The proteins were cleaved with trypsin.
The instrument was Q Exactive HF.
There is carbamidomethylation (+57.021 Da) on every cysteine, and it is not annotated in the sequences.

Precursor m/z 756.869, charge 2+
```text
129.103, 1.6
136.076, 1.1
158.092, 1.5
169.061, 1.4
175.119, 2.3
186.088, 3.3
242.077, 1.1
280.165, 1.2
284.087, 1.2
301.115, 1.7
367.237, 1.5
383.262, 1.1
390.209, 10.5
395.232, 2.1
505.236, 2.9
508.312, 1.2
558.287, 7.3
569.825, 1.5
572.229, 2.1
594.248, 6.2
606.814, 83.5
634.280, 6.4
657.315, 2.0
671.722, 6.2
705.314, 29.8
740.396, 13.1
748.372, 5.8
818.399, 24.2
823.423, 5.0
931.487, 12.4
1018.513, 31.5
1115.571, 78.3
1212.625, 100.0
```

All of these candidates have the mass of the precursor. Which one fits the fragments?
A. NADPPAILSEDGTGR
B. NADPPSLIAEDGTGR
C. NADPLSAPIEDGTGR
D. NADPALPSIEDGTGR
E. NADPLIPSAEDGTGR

B. Match counts for b and y ions: 11 for A, 14 for B, 10 for C, 10 for D and 11 for E.

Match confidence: 0.99
Assignments: 1212.625 (y12) | 606.814 (y12(2+)) | 1115.571 (y11) | 1018.513 (y10) | 705.314 (y7) | 818.399 (y8) | 931.487 (y9) | 390.209 (y4) | 558.287 (y11(2+)) | 634.280 (y6) | 186.088 (b2) | 505.236 (y5) | 175.119 (y1) | 395.232 (PPSL internal) | 301.115 (b3) | 158.092 (a2) | 169.061 (b2-NH3) | 508.312 (PPSLI internal) | 284.087 (b3-NH3)